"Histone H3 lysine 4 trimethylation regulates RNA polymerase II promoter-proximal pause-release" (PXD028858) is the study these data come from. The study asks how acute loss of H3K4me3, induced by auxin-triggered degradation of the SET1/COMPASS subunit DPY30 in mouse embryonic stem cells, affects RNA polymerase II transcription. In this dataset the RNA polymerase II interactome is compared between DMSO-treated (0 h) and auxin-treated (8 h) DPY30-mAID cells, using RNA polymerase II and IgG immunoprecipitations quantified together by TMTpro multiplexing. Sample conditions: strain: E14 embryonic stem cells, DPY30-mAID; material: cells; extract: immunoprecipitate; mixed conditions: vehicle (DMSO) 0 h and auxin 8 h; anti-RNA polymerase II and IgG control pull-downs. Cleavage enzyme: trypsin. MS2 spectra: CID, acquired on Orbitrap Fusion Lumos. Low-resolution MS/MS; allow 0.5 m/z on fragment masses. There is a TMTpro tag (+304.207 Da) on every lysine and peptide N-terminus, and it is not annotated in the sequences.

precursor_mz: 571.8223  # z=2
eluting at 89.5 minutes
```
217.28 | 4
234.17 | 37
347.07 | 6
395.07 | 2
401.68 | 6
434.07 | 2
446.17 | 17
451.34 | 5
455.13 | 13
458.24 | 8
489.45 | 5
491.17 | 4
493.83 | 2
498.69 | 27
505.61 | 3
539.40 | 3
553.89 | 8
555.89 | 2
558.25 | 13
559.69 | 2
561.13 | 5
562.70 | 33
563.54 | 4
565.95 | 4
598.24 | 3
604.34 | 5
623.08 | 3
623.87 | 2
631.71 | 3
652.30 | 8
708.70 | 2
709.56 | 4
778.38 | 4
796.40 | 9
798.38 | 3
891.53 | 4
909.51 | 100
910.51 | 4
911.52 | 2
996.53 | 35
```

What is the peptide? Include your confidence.
SFLGSISQ (99%)

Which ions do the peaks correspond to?
y2 (234.17), y3 (347.07), y5 (491.17), y6 (604.34), b2 (539.40), b3 (652.30), b5 (796.40), b6 (909.51), b7 (996.53), b5-H2O (778.38), b6-H2O (891.53), parent-H2O^2+ (562.70), b6 isotope (910.51)